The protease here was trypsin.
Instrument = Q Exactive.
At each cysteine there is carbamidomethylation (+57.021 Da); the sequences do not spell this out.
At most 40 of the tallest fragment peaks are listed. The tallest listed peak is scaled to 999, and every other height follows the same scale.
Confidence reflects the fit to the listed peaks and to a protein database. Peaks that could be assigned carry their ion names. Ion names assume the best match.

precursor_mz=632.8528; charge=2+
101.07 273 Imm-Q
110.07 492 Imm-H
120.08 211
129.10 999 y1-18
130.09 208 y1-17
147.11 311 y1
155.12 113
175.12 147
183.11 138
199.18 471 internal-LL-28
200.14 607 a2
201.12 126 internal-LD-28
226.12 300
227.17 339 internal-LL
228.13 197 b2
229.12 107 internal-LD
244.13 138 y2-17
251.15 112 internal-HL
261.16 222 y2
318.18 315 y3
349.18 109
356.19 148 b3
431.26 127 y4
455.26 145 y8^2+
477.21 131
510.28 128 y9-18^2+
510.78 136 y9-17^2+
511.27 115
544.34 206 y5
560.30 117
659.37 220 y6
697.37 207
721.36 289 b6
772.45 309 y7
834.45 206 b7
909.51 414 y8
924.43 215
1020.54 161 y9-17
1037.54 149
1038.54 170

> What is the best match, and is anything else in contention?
{"NLQHLDLLGNK": "secure"}

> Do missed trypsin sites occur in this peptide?
No site was missed.